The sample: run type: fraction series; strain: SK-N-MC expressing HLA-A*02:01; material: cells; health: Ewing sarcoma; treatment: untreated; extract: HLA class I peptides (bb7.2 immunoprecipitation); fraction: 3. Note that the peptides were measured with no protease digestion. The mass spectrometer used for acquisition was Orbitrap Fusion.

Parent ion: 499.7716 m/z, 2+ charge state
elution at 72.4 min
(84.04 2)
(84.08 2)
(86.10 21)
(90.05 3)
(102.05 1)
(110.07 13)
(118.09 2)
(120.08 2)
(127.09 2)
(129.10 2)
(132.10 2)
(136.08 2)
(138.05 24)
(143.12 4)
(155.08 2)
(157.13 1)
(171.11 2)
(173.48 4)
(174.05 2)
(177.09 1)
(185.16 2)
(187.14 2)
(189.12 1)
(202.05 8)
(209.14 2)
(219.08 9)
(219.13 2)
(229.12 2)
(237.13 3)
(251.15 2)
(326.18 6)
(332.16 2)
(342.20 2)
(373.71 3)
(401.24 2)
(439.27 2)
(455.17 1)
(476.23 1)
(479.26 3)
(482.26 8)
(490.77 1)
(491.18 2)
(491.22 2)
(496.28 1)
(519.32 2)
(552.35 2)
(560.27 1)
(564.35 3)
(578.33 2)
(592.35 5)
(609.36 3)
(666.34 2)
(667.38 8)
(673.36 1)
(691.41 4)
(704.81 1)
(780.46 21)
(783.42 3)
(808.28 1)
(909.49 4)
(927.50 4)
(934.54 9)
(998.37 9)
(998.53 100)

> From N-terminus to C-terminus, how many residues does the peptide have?
9 residues in total.

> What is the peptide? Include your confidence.
AM[+15.9949]LDLLHVA
P(correct): 99%
Could also be: nothing close

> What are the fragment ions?
imm. L/I: 86.10
y1: 90.05
imm. H: 110.07
b2-CH4SO: 155.08
y2-H2O: 171.11
y2: 189.12
b2: 219.08
y3: 326.18
b3: 332.16
internal-LDL: 342.20
y4: 439.27
internal-DLLH: 479.26
precursor-H2O^2: 490.77
b5-CH4SO: 496.28
y5: 552.35
b5: 560.27
b6-CH4SO: 609.36
y6: 667.38
b6: 673.36
y7: 780.46
b8: 909.49
y8: 927.50
precursor: 998.53

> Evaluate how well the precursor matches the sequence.
Theory gives m/z 499.7706; the error is then +2.0 ppm.